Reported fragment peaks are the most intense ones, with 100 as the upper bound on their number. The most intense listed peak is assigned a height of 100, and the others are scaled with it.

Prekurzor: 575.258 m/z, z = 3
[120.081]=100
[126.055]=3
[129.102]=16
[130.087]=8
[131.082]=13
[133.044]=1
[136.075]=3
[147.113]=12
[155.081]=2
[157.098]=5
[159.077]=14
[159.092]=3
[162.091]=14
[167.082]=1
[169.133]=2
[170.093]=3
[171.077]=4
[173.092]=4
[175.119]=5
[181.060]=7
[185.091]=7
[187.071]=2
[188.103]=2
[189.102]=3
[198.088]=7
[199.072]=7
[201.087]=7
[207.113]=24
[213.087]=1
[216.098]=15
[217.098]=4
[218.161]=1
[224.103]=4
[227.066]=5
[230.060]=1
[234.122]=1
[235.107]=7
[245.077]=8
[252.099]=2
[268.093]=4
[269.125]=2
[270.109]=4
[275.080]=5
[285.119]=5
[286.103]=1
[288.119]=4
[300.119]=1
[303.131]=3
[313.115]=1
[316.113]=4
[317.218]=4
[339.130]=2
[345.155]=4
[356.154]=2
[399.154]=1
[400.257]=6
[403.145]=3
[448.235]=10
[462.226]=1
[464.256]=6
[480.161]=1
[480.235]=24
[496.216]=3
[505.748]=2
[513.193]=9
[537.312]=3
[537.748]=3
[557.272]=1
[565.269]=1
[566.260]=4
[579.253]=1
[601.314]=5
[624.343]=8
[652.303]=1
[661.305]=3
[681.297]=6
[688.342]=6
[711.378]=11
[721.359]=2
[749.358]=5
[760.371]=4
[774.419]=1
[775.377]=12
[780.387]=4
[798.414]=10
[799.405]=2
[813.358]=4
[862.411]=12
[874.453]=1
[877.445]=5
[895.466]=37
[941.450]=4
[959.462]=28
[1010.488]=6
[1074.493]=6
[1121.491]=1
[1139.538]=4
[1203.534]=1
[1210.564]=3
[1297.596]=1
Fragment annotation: 120.08 imm(F), 129.10 y1-H2O, 130.09 y1-NH3, 131.08 internal SA-CO, 147.11 y1, 157.10 internal PS-CO, 159.08 internal SA, 167.08 internal PS-H2O, 173.09 internal AE-CO, 185.09 internal PS, 188.10 internal SQ-CO, 198.09 internal SQ-H2O, 201.09 internal AE, 207.11 a2, 213.09 internal DP, 216.10 internal SQ, 217.10 b2-H2O, 227.07 internal ED-H2O, 235.11 b2, 245.08 internal ED, 270.11 internal SAE-H2O, 285.12 internal SQS-H2O, 288.12 internal SAE, 300.12 internal DPS, 303.13 internal SQS, 316.11 internal AED, 317.22 y3, 345.16 b3-H2O, 400.26 y4-CH4SO, 403.15 internal SAED, 448.24 y9-CH4SO++, 464.26 y4, 480.24 y9++, 496.22 internal PSSSH, 505.75 y10-CH4SO++, 537.31 y5-CH4SO, 537.75 y10++, 601.31 y5, 624.34 y6-CH4SO, 681.30 y13++, 688.34 y6, 711.38 y7-CH4SO, 775.38 y7, 798.41 y8-CH4SO, 862.41 y8, 895.47 y9-CH4SO, 941.45 y9-H2O, 959.46 y9, 1010.49 y10-CH4SO, 1074.49 y10, 1139.54 y11-CH4SO, 1203.53 y11, 1210.56 y12-CH4SO, 1297.60 y13-CH4SO
Rank 1: FSQSAEDPSSSHM(+15.99)GIK
ID confidence: confident
Modifications: oxidation on M13
Molecular formula: C71H110N20O28S
Share of listed intensity explained: 79%
Backbone bonds with an ion: 12 of 15
Taxon: Mus musculus
Neutral mass: 1722.752 Da

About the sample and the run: Sample species: Mus musculus. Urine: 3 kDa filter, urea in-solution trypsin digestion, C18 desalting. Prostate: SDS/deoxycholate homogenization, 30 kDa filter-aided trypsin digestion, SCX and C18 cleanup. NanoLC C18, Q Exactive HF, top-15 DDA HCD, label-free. Recorded for this sample: material: prostate; treatment: untreated; time: 8 weeks. Cleavage enzyme: trypsin. Spectra were acquired by HCD fragmentation.